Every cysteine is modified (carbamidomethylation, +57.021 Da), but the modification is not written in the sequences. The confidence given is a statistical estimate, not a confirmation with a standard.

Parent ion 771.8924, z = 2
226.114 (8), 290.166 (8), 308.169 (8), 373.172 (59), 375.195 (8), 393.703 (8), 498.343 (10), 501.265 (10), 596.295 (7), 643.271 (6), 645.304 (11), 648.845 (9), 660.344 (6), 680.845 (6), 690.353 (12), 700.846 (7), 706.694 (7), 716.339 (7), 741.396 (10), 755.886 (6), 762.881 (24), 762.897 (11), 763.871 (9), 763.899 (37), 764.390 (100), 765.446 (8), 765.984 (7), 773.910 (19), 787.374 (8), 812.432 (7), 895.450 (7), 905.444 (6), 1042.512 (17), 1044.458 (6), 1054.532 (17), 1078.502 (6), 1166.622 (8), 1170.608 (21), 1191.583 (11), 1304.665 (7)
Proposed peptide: HTILGMQNFKPQE - very strong, 99%
Formula: C68H107N19O20S
Calculated mass: 1541.7660 Da
Error: +2.7 ppm
Intensity explained: 31%
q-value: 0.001
Neutral mass: 1541.770 Da
Termini: one end was not made by the enzyme
Residues the ladder does not order: H1-T2, G5-N8, P11-E13
Ions assigned: 373.172 y3; 501.265 y4; 1078.502 y9; 1191.583 y10; 596.295 y10 2+; 1304.665 y11; 895.450 b8; 1042.512 b9; 1170.608 b10; 762.881 precursor-H2O 2+

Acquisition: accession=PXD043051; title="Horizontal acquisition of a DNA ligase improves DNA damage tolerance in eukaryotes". Source species: Adineta vaga. Sample details: material: whole animal soluble protein extract. The digest was prepared with trypsin. The measurements were made on timsTOF Pro.